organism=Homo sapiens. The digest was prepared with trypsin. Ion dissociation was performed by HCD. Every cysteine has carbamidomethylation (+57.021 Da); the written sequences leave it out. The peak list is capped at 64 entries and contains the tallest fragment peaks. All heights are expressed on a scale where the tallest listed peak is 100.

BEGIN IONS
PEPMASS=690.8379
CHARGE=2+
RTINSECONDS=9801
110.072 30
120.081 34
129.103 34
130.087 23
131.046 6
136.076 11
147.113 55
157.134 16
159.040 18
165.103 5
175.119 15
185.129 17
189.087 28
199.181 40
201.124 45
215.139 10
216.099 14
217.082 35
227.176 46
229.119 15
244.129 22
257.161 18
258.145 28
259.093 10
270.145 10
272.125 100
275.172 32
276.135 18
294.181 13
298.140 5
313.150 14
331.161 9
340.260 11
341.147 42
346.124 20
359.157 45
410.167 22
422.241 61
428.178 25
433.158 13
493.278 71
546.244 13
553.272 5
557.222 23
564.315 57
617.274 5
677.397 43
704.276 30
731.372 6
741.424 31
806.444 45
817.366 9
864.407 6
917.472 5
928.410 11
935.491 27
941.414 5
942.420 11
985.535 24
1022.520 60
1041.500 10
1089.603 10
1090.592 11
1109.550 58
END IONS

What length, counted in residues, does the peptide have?
Residue count: 12.

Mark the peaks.
* 147.113 = y1
* 275.172 = y2
* 422.241 = y3
* 493.278 = y4
* 564.315 = y5
* 677.397 = y6
* 806.444 = y7
* 935.491 = y8
* 1022.520 = y9
* 1109.550 = y10
* 159.040 = b1
* 272.125 = b2
* 359.157 = b3
* 704.276 = b6
* 817.366 = b7
* 129.103 = y1-H2O
* 130.087 = y1-NH3
* 257.161 = y2-H2O
* 258.145 = y2-NH3
* 917.472 = y8-H2O
* 341.147 = b3-H2O
* 428.178 = b4-H2O
* 557.222 = b5-H2O
* 131.046 = a1
* 244.129 = a2
* 331.161 = a3
* 157.134 = internal LA-CO
* 185.129 = internal LA
* 189.087 = internal SE-CO
* 201.124 = internal LS
* 217.082 = internal SE
* 259.093 = internal EE
* 276.135 = internal FQ
* 346.124 = internal SEE
* 433.158 = internal SSEE
* 120.081 = imm. F

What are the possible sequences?
[+43.0058]-DLSSEELAAFQK (prob. 99%)

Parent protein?
Large ribosomal subunit protein uL11m (MRPL11, Q9Y3B7), residues 158 to 169.

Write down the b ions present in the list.
b1, b2, b3, b6 and b7.

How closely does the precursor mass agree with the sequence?
The expected m/z is 690.8357, making the error +3.2 ppm.